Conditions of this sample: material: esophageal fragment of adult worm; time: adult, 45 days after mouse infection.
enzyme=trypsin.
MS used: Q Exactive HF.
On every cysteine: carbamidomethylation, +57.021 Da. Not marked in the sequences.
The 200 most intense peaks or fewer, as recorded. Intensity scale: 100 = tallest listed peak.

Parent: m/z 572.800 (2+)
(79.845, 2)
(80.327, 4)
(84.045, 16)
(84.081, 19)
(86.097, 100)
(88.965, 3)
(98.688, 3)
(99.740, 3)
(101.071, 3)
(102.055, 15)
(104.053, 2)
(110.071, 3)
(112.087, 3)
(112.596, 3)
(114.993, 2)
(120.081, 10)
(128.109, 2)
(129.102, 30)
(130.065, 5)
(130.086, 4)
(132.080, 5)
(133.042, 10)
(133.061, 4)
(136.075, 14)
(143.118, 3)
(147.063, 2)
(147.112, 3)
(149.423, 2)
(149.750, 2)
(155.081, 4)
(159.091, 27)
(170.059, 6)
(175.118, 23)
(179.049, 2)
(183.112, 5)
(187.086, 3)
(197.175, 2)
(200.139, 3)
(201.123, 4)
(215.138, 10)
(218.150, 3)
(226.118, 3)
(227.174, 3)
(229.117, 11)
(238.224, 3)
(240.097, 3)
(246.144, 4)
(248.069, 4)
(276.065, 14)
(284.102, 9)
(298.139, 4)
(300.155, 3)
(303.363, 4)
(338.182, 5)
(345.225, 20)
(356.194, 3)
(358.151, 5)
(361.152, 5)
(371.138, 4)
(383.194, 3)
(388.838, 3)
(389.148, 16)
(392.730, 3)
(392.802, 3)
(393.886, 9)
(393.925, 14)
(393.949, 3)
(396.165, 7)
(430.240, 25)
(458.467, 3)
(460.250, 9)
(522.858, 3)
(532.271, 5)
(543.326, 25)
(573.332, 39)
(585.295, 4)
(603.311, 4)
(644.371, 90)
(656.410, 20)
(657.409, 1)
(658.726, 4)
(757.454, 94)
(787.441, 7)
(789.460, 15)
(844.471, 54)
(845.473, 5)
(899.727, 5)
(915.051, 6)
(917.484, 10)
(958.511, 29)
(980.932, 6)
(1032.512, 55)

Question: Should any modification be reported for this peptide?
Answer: Modifications to report: none.

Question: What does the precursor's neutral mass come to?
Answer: Neutral mass: 1143.585 Da; formula: (m/z − 1.00728) × 2.

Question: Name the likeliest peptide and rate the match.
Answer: {"WNGMILGPTR": 0.99}

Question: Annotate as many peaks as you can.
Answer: 175.12: y1, 430.24: y4, 543.33: y5, 656.41: y6, 787.44: y7, 844.47: y8, 958.51: y9, 358.15: b3, 356.19: y3-NH3, 284.10: b2-NH3, 86.10: imm. L/I, 104.05: imm. M, 112.09: imm. R-NH3, 159.09: imm. W, 657.41: y6 13C, 845.47: y8 13C

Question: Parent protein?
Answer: UBC core domain-containing protein (A0A913KUU4), residues 52 to 61 (other genes whose proteins hold it: 1).

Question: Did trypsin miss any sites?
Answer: Zero missed sites.

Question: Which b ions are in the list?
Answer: b3.

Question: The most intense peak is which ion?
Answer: m/z 86.097 is identified as imm. L/I, representing the immonium ion of leucine or isoleucine.